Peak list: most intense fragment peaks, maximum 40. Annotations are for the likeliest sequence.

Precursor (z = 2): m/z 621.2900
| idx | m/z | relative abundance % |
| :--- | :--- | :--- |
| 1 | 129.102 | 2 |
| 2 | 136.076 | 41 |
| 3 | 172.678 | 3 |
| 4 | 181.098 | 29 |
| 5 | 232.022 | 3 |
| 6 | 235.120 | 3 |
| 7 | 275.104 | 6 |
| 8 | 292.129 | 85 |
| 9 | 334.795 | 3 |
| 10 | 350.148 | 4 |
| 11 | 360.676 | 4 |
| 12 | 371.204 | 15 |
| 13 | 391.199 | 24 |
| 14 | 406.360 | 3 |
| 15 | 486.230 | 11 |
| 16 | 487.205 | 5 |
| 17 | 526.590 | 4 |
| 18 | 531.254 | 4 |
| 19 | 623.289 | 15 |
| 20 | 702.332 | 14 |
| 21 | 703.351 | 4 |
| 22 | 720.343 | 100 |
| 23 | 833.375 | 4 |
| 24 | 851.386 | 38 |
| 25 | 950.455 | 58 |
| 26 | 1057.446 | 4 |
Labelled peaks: y3 +HSK = 371.204, y4 +D = 486.230, y5 +H = 623.289, y6 +P = 720.343, y6++ = 360.676, y7 +M = 851.386, y8 +V = 950.455, b2 +YQ = 292.129, b3 +V = 391.199, y1-H2O = 129.102, y6-H2O = 702.332, y7-H2O = 833.375, b2-NH3 = 275.104, internal PH = 235.120, internal PHD = 350.148, internal PHDH = 487.205, imm Y = 136.076
Top hit: YQVMPHDHSK (almost certain)
Chemical formula: C54H80N16O16S; Precursor error: -0.4 ppm; Order taken from the database: Y1-Q2, H8-K10

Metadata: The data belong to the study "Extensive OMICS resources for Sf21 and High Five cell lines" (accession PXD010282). The study's record names Spodoptera frugiperda and Trichoplusia ni. Sample conditions: strain: High Five; material: cells; extract: tryptic peptides, high pH reversed-phase prefractionated; method: MaxQuant Andromeda peak list, HCD FTMS. The protease here was trypsin. Charge deconvolution was applied to those fragments whose charge was readable.